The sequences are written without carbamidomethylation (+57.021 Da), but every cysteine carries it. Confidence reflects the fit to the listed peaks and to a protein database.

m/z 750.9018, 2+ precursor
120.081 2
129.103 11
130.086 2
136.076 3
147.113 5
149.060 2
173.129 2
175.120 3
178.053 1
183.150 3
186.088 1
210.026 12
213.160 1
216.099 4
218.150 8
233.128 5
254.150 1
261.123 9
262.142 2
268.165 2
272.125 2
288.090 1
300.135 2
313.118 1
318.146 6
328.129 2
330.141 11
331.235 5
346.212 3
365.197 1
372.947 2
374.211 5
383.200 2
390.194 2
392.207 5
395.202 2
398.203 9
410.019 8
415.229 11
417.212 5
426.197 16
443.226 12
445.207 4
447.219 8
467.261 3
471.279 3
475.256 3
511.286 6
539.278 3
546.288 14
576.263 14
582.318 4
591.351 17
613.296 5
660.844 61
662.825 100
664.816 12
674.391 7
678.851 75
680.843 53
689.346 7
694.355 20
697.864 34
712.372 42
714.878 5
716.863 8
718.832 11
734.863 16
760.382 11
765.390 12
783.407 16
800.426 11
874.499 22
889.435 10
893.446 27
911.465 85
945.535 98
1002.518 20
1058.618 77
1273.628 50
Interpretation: KVGDVLEAIEGGADK
Posterior probability: 90%
Modified residues: none; Molecular formula: C64H109N17O24; Explained intensity: 13%; Bond coverage: 10 of 14; Protein: Uncharacterized protein (CHLRE_13g567600v5, A8HRZ4); Taxon: Chlamydomonas reinhardtii; Measured neutral mass: 1499.789 Da; Order not shown by the fragments: K1-V2, G3-V5, G12-A13
Interpreted peaks:
y1	147.113
y2	262.142
y4	390.194
y5	447.219
y6	576.263
y7	689.346
y8	760.382
y9	889.435
y10	1002.518
y13	1273.628
y1-H2O	129.103
y1-NH3	130.086
b3-NH3	268.165
b4-NH3	383.200

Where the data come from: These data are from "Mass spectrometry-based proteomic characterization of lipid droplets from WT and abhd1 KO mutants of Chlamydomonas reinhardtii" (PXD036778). Organism(s): Chlamydomonas reinhardtii. Sample conditions: material: isolated lipid droplets; treatment: nitrogen starvation; genotype: wild type. Protein digestion was performed with trypsin. Instrument for these spectra: Q Exactive HF.